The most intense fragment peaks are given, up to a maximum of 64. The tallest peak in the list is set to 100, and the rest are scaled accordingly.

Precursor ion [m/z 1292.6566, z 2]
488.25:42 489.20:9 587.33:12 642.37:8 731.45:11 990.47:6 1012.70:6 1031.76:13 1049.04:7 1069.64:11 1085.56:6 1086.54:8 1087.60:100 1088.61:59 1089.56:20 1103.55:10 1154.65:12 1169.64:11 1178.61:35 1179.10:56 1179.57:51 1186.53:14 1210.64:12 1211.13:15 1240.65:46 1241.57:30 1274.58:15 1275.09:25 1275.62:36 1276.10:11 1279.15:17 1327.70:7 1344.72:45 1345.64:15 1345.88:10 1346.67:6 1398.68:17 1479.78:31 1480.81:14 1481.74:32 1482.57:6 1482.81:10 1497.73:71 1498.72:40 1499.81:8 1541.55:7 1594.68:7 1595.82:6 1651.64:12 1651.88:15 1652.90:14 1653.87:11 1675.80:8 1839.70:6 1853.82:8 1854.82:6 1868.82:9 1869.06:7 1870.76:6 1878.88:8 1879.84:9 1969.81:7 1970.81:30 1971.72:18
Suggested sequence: MPGYGTVNLGLHGTVPMQGSVPMLK
Confidence: high
Other candidates: none
PTMs: none
Elemental formula: C114H186N30O32S3
Theoretical neutral mass: 2583.3012 Da
Explained intensity: 64%
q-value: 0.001
Neutral mass: 2583.299 Da
Order not shown by the fragments: M1-P2, G3-V7, N8-L9, G10-L11, G13-T14, M17-Q18, G19-S20, P22-K25
Peaks accounted for:
y4: 488.25
y4 isotope: 489.20
y5: 587.33
y7: 731.45
b21 2+: 1049.04
y10-H2O: 1069.64
b11-H2O: 1085.56
b11-NH3: 1086.54
y10: 1087.60
y10 isotope: 1088.61
b11: 1103.55
y11-NH3 or y23-H2O 2+: 1169.64
y23 2+: 1179.10
y11: 1186.53
b12: 1240.65
b12 isotope: 1241.57
y13-NH3: 1327.70
y13: 1344.72
y13 isotope: 1345.64
b14: 1398.68
b15-H2O: 1479.78
b15-H2O isotope: 1480.81
y14: 1481.74
y14 isotope: 1482.57
b15: 1497.73
b15 isotope: 1498.72
b16: 1594.68
b16 isotope: 1595.82
y16: 1651.88
y16 isotope: 1652.90
b18: 1853.82
b18 isotope: 1854.82
y18: 1878.88
y18 isotope: 1879.84

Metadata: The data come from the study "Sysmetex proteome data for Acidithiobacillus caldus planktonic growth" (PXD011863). Organism of origin: Acidithiobacillus caldus. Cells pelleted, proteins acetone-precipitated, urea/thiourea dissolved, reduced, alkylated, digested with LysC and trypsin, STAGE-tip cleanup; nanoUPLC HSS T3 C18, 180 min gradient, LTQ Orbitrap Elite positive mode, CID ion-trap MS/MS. Sample details: material: planktonic cells. Enzymatic digestion was performed using trypsin. What were the spectra measured on? LTQ Orbitrap Elite. MS2 resolution: low (0.5 m/z tolerance).